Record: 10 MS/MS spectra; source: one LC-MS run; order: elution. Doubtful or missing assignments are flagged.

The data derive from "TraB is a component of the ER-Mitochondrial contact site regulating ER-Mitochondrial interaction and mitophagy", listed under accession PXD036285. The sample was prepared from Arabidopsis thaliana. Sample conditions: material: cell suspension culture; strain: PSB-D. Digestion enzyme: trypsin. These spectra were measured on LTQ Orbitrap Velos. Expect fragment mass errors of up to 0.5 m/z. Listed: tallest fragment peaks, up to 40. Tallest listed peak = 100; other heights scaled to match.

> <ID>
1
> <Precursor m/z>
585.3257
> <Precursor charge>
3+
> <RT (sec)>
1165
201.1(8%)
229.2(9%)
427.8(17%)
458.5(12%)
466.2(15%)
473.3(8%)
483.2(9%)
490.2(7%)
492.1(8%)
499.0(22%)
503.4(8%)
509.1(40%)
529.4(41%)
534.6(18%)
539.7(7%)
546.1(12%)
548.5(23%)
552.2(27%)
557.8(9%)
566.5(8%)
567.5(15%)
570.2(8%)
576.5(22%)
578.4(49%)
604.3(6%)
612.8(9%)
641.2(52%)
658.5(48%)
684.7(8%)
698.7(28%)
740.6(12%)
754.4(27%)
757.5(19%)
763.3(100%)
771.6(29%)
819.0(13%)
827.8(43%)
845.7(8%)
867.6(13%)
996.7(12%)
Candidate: VEEDRKPQIEAAIVR with an M+1 precursor (prob. 99%)
Mods: none; Theoretical neutral mass: 1751.9530 Da
Explained peaks:
y13++: 763.3
y11++: 641.2
y6: 658.5
y14++: 827.8
y5: 529.4
y13+++: 509.1
y7: 771.6
y12++: 698.7
y14+++: 552.2
b9++: 548.5
y9++: 499.0
b6: 757.5
b7++ or y11+++: 427.8
y12+++: 466.2
y9: 996.7
b13++: 740.6
y4: 458.5
b10++: 612.8
b2: 229.2
b8++: 492.1
a2: 201.1
b4: 473.3
y9-H2O++: 490.2

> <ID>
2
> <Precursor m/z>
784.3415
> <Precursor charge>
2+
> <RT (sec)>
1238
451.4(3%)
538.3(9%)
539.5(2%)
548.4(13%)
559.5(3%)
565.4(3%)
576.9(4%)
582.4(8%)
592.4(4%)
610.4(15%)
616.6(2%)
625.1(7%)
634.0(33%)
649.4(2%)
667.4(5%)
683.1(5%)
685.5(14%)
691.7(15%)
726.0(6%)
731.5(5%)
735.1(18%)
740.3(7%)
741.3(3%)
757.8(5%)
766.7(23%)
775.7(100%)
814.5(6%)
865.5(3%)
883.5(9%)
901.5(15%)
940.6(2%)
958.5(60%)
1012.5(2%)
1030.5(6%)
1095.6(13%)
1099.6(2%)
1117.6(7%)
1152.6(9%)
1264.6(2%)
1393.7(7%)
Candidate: VSDNGHGSEFSFER (prob. 99%)
Mods: none; Theoretical neutral mass: 1566.6699 Da
Explained peaks:
prec-H2O++: 775.7
y8: 958.5
y11++: 634.0
y13++: 735.1
b6: 610.4
y12++: 691.7
y7: 901.5
y5: 685.5
y9++: 548.4
y9: 1095.6
y4: 538.3
b9: 883.5
y10: 1152.6
a6: 582.4
b13: 1393.7
b11: 1117.6
y6: 814.5
b10: 1030.5
y13-H2O++: 726.0
b7: 667.4
b6-H2O: 592.4
y10++: 576.9
b11++: 559.5
b9-H2O: 865.5
y8-H2O: 940.6
b11-H2O: 1099.6
b12: 1264.6
b7-H2O: 649.4
b10-H2O: 1012.5
y4 13C: 539.5

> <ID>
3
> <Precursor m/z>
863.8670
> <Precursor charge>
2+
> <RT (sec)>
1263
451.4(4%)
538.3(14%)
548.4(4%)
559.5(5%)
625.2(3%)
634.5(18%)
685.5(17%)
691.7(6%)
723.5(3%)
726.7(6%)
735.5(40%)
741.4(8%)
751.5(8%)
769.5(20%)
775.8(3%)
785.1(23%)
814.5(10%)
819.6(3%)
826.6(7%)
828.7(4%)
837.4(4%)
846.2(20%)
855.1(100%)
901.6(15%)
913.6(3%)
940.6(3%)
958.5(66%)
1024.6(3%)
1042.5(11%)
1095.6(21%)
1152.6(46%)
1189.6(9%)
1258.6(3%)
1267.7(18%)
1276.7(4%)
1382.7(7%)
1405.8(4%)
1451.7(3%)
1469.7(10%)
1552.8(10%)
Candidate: ASVSDN(+0.98)GHGSEFSFER (prob. 98%)
Mods: deamidation on N6; Theoretical neutral mass: 1725.7231 Da
Explained peaks:
prec-H2O++: 855.1
y8: 958.5
y10: 1152.6
y13++: 735.5
y14++: 785.1
y9: 1095.6
b8: 769.5
y11: 1267.7
y11++: 634.5
y5: 685.5
y7: 901.6
y4: 538.3
b11: 1042.5
y13: 1469.7
y6: 814.5
b15: 1552.8
b12: 1189.6
a8: 741.4
b8-H2O: 751.5
y12: 1382.7
b9: 826.6
y15++: 828.7
b13: 1276.7
y3: 451.4
y9++: 548.4
b14-H2O: 1405.8
b13-H2O: 1258.6
y15-H2O++: 819.6
y13-H2O: 1451.7
y8-H2O: 940.6
b10: 913.6
b11-H2O: 1024.6

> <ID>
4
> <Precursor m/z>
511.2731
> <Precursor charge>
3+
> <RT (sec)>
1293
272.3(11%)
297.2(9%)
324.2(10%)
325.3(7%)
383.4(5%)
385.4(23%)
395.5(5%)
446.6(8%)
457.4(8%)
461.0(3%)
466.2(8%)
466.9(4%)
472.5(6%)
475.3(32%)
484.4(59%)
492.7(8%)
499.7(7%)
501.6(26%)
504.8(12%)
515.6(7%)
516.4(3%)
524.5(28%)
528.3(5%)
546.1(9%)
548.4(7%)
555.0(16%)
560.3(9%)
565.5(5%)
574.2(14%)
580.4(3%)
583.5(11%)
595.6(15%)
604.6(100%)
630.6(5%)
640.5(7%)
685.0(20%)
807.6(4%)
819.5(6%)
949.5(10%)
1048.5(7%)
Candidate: YC(+57.02)VRPN(+0.98)TGVVLPR (prob. 85%)
Mods: carbamidomethylation on C2 and deamidation on N6; Theoretical neutral mass: 1530.7977 Da
Explained peaks:
y11++: 604.6
y4: 484.4
b8++: 475.3
y3: 385.4
y12++: 685.0
b10++: 574.2
y2: 272.3
y5: 583.5
b2: 324.2
b8: 949.5
b7++: 446.6
y12+++: 457.4
b9: 1048.5
y6: 640.5

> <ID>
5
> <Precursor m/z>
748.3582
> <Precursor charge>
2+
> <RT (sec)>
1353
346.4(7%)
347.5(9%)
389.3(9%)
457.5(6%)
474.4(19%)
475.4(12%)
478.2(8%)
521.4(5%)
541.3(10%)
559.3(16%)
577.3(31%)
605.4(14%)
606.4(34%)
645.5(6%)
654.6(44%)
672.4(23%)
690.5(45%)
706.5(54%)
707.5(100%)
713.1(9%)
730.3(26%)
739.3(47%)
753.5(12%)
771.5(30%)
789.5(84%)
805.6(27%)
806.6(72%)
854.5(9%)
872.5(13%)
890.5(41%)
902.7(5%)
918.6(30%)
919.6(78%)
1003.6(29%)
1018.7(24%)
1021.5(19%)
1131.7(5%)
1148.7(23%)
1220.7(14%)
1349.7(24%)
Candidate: STC(+57.02)EVLVTMQAQ(+0.98)K (prob. 90%); else STC(+57.02)EVLVTMQ(+0.98)AQK (prob. 10%)
Localization is not certain.
Mods: carbamidomethylation on C3 and deamidation on Q12; Theoretical neutral mass: 1494.7058 Da
Explained peaks for the first candidate:
y6: 707.5
b7: 789.5
y8: 919.6
y7: 806.6
prec-H2O++: 739.3
b6: 690.5
y11++: 654.6
b8: 890.5
y5: 606.4
b5: 577.3
b7-H2O: 771.5
b9-H2O: 1003.6
b12: 1349.7
y9: 1018.7
b6-H2O: 672.4
b9: 1021.5
b5-H2O: 559.3
b11: 1220.7
b8-H2O: 872.5
y4: 475.4
y3: 347.5
b4: 478.2
y11-H2O++: 645.5
y4-H2O: 457.5
b10-H2O: 1131.7
y8-NH3: 902.7

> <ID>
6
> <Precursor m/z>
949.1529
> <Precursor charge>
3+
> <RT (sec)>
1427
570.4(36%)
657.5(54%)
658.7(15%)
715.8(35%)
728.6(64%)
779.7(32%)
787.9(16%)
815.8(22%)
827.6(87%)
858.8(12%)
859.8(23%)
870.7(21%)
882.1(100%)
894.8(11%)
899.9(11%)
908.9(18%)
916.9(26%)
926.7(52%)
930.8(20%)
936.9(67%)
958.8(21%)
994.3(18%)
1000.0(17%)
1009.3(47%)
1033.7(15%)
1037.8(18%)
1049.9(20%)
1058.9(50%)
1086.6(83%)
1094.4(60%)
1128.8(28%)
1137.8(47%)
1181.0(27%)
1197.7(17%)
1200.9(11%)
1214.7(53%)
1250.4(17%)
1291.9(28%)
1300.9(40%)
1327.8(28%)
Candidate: EAPADLQC(+57.02)KDKFLLQC(+57.02)VVASPGATPK with an M+2 precursor (prob. 90%)
Mods: carbamidomethylation on C8 and carbamidomethylation on C16; Theoretical neutral mass: 2842.4357 Da; Protein: Vesicle-associated protein 1-2 (PVA12, Q9SHC8)
Explained peaks:
y24+++: 882.1
y9: 827.6
y11: 1086.6
y8: 728.6
b19++: 1094.4
y7: 657.5
y12 or b22++: 1214.7
y10: 926.7
b18++: 1058.9
b20++: 1137.8
b17++: 1009.3
b24++: 1300.9
y6: 570.4
b20-H2O++ or b10: 1128.8
y13: 1327.8
b24-H2O++: 1291.9
y21++: 1181.0
b14++: 815.8
b15-H2O++: 870.7
b18-H2O++: 1049.9
b23++: 1250.4
y12-NH3: 1197.7
y21+++: 787.9
y7 13C: 658.7
y16++: 858.8

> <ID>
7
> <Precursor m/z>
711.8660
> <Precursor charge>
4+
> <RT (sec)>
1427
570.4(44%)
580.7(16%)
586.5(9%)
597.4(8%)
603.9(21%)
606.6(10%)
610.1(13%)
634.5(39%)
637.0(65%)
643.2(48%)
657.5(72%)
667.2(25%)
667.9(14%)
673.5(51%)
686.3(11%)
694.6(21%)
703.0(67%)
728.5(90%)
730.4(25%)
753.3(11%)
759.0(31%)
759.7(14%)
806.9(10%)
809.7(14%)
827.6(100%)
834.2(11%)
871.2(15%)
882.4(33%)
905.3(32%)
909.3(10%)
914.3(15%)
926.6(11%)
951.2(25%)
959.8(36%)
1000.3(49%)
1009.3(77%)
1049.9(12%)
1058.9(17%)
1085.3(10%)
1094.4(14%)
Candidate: EAPADLQC(+57.02)KDKFLLQC(+57.02)VVASPGATPK with an M+1 precursor (prob. 90%)
Mods: carbamidomethylation on C8 and carbamidomethylation on C16; Theoretical neutral mass: 2842.4357 Da; Protein: Vesicle-associated protein 1-2 (PVA12, Q9SHC8)
Explained peaks:
y9: 827.6
y8: 728.5
b17++: 1009.3
y7: 657.5
y6: 570.4
b16++: 959.8
b13++ or b20+++: 759.0
b18++: 1058.9
y9-H2O: 809.7
b19++: 1094.4
y10: 926.6
b23+++: 834.2
b19-H2O++: 1085.3
b6: 597.4

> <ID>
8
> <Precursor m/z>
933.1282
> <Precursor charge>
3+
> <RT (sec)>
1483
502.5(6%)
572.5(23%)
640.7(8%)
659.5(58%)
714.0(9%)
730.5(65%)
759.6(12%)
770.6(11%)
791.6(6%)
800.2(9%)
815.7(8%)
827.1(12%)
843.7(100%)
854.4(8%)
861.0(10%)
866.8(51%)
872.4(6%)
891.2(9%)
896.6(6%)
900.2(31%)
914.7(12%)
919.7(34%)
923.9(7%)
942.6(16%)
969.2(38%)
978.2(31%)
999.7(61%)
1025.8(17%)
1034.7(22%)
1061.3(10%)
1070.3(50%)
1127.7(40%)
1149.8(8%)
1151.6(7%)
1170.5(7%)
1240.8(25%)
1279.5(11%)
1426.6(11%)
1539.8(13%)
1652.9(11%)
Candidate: EAPSDM(+15.99)QC(+47.98)KDKFLLQGVIASPGVTAK (prob. 25%)
Explained peaks:
y9: 843.7
y8: 730.5
y11: 999.7
y7: 659.5
y24+++: 866.8
b19++: 1070.3
y12: 1127.7
b17-H2O++: 969.2
b16-H2O++: 919.7
b17++: 978.2
b15++: 900.2
y13: 1240.8
y6: 572.5
b18++: 1034.7
b18-H2O++: 1025.8
y10: 942.6
b14-H2O++ or b23+++: 827.1
b13-H2O++: 770.6
b12-H2O: 1426.6
b11-H2O: 1279.5
b14-H2O: 1652.9
b19-H2O++: 1061.3
b19+++ or b12-H2O++: 714.0
b15-H2O++: 891.2
y21++: 1149.8
b10-H2O: 1151.6
y17++: 872.4

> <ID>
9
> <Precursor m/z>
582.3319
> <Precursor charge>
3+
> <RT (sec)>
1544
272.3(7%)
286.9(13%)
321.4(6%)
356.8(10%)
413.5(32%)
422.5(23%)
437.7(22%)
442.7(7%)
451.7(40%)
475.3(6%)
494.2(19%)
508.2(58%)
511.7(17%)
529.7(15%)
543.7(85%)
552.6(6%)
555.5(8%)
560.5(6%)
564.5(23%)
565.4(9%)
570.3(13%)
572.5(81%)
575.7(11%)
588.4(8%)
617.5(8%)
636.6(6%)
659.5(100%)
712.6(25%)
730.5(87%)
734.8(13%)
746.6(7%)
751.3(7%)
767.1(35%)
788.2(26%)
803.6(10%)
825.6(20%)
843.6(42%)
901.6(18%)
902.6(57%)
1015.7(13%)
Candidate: DKFLLQ(+0.98)GVIASPGVTAK (prob. 95%)
Mods: deamidation on Q6; Theoretical neutral mass: 1743.9771 Da
Explained peaks:
y7: 659.5
y8: 730.5
y6: 572.5
b9++: 508.2
b8: 902.6
y9: 843.6
b8++: 451.7
y9-H2O++: 413.5
y9++: 422.5
y9-H2O: 825.6
y6++: 286.9
b9: 1015.7
b7: 803.6
y8-H2O++: 356.8
b5: 617.5
y6-NH3: 555.5
b6: 746.6
y5: 475.3

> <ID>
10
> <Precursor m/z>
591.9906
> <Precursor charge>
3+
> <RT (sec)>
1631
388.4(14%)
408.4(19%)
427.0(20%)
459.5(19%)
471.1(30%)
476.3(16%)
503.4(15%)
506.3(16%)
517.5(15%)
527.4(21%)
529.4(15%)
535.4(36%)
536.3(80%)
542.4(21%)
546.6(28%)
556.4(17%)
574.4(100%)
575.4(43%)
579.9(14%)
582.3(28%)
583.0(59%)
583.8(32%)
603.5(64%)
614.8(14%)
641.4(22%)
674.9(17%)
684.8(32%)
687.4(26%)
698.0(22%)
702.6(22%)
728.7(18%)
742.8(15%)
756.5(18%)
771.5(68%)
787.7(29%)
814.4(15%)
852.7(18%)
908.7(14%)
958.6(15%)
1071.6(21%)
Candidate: M(+15.99)GSIAPNLSAIVGSAVAAK with an M+1 precursor (prob. 99%)
Mods: oxidation on M1; Theoretical neutral mass: 1771.9502 Da
Explained peaks:
b11++: 536.3
y7: 603.5
b15-H2O++ or y15++: 684.8
b10-H2O++: 471.1
y6: 546.6
b7: 687.4
y8: 702.6
b11-H2O++: 527.4
b11: 1071.6
y5: 459.5
y9++: 408.4
b5: 476.3
b18++: 814.4
b10: 958.6
y6-NH3: 529.4
y4: 388.4